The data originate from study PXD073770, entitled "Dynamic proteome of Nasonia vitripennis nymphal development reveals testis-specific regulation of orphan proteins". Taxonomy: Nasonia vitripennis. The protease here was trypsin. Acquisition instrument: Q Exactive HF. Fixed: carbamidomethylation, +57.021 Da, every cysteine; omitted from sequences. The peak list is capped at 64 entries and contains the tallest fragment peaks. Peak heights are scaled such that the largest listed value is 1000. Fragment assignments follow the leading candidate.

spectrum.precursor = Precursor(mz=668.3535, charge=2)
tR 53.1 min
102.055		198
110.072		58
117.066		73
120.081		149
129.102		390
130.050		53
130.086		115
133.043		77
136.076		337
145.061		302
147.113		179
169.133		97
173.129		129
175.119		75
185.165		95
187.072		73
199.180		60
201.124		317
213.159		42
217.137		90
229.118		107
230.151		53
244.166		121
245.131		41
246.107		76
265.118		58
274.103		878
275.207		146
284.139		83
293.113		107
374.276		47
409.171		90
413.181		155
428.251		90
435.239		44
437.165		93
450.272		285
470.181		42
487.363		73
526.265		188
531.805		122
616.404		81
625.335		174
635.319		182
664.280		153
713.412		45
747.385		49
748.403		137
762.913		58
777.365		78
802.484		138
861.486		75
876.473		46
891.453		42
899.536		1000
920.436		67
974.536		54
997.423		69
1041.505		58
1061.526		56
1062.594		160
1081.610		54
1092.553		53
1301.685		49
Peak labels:
- 147.113: y1+
- 275.207: y2+
- 374.276: y3+
- 487.363: y4+
- 616.404: y5+
- 802.484: y6+
- 899.536: y7+
- 450.272: y7++
- 1062.594: y8+
- 531.805: y8++
- 145.061: b2+
- 274.103: b3+
- 437.165: b4+
- 129.102: y1-H2O+
- 130.086: y1-NH3+
- 117.066: a2+
- 246.107: a3+
- 409.171: a4+
- 185.165: internal-IV-CO
- 187.072: internal-GE
- 213.159: internal-IV
- 265.118: internal-EY-CO
- 284.139: internal-PW
- 293.113: internal-EY
- 413.181: internal-PWE
- 526.265: internal-PWEI
- 625.335: internal-PWEIV
- 102.055: Imm-E
- 136.076: Imm-Y
Best match: SGEYPWEIVKK (prob. 0.99)
Mods: none; Calculated monoisotopic mass: 1334.6871 Da; Mass error: +4.0 ppm; Matched intensity: 66%; Backbone bonds with an ion: 9 of 10; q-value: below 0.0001; Species: Nasonia vitripennis; Order not shown by the fragments: S1-G2
Probable co-eluting peptide: DIITKEPEDVLIAECKK, charge 3, m/z 667.69; its peaks: b2+ 229.118, y3+ 435.239, y5+ 635.319, y6+ 748.403, y7+ 861.486, b9+ 1041.505, y11+ 1301.685